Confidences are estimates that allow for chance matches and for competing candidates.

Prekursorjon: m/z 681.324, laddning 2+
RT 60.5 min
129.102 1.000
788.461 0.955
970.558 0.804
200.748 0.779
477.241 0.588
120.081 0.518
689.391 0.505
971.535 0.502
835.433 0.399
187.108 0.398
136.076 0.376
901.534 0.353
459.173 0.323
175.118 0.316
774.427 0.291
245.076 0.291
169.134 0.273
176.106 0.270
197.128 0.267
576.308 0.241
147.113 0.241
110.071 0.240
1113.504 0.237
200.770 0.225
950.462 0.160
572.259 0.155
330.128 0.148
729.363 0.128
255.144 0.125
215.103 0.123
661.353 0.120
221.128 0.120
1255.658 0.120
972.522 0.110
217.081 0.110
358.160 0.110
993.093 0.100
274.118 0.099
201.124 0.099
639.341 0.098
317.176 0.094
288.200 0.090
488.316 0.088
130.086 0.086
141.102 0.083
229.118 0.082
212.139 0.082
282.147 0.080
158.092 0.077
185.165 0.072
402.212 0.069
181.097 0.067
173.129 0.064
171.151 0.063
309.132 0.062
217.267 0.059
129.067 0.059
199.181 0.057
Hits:
1. FTYDSEMSLLR (0.99)
Elemental formula: C60H92N14O20S
Monoisotopic mass: 1360.6333 Da
Intensity explained: 17%
Backbone bonds with an ion: 6 of 10
Protein: Carboxylic ester hydrolase (LOC409171, A0A7M7R6Z5)
Neutral mass: 1360.633 Da
Annotated peaks:
129.102 1.000 unknown
788.461 0.955 unknown
970.558 0.804 unknown
200.748 0.779 unknown
477.241 0.588 unknown
120.081 0.518 Imm-F
689.391 0.505 unknown
971.535 0.502 unknown
835.433 0.399 y7+
187.108 0.398 unknown
136.076 0.376 Imm-Y
901.534 0.353 unknown
459.173 0.323 unknown
175.118 0.316 y1+
774.427 0.291 unknown
245.076 0.291 unknown
169.134 0.273 unknown
176.106 0.270 unknown
197.128 0.267 unknown
576.308 0.241 unknown
147.113 0.241 unknown
110.071 0.240 unknown
1113.504 0.237 y9+
200.770 0.225 unknown
950.462 0.160 y8+
572.259 0.155 unknown
330.128 0.148 unknown
729.363 0.128 unknown
255.144 0.125 unknown
215.103 0.123 unknown
661.353 0.120 unknown
221.128 0.120 a2+
1255.658 0.120 unknown
972.522 0.110 unknown
217.081 0.110 unknown
358.160 0.110 unknown
993.093 0.100 unknown
274.118 0.099 unknown
201.124 0.099 unknown
639.341 0.098 unknown
317.176 0.094 unknown
288.200 0.090 y2+
488.316 0.088 y4+
130.086 0.086 unknown
141.102 0.083 unknown
229.118 0.082 unknown
212.139 0.082 unknown
282.147 0.080 unknown
158.092 0.077 y1-NH3+
185.165 0.072 unknown
402.212 0.069 unknown
181.097 0.067 unknown
173.129 0.064 unknown
171.151 0.063 unknown
309.132 0.062 unknown
217.267 0.059 unknown
129.067 0.059 unknown
199.181 0.057 unknown

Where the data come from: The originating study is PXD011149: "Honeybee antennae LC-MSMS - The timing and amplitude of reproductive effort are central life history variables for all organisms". Taxonomy: Apis mellifera. The peptides come from proteins digested with trypsin. Instrument for these spectra: Q Exactive.